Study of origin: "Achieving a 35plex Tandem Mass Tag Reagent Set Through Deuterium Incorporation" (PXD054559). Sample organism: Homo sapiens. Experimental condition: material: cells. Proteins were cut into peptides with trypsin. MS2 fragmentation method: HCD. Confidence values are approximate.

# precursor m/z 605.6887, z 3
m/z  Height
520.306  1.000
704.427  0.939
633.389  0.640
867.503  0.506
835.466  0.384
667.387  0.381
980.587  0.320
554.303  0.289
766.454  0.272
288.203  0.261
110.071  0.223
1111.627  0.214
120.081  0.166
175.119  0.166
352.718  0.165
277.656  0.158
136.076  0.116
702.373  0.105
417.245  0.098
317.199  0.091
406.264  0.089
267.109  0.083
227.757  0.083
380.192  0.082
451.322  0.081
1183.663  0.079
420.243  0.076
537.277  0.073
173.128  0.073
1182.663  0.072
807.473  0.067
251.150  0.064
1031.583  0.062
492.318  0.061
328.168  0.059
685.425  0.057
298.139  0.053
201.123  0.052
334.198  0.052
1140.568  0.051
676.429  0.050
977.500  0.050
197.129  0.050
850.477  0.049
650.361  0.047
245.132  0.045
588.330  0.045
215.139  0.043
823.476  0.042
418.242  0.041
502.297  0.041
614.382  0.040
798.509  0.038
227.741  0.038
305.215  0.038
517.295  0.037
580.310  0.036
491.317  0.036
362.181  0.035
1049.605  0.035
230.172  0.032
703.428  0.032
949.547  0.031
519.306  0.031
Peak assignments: y1 +R at 175.119 | y2 +I at 288.203 | y3 +E at 417.245 | y4 +H at 554.303 | y4(2+) at 277.656 | y5 +L at 667.387 | y5(2+) at 334.198 | y6 +V at 766.454 | y7 +T at 867.503 | y8 +L at 980.587 | y9 +M at 1111.627 | y10 +A at 1182.663 | b1 +(+304.21)-T at 406.264 | b2 +N at 520.306 | b3 +I at 633.389 | b4 +A at 704.427 | b5 +M at 835.466 | b7 +LT at 1049.605 | y4-NH3 at 537.277 | y5-NH3 at 650.361 | y7-NH3 at 850.477 | b2-H2O at 502.297 | b7-H2O at 1031.583 | a4 at 676.429 | a5 at 807.473 | TV-CO internal at 173.128 | LT-H2O internal at 197.129 | TV internal at 201.123 | LT internal at 215.139 | ML internal at 245.132 | LH internal at 251.150 | HE internal at 267.109 | LHE-H2O internal at 362.181 | LHE internal at 380.192 | imm(H) at 110.071 | intact tag at 305.215 | y10 iso1 at 1183.663
Top hit: (+304.21)-TNIAMLTVLHEIR [99%]
Calculated monoisotopic mass: 1814.0409 Da | Cleavages seen: 12 of 12 | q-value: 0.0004 | Source protein: Activating signal cointegrator 1 complex subunit 3 (ASCC3, Q8N3C0) | Location: 506-518 | Protein's organism: Homo sapiens | Neutral mass: 1814.044 Da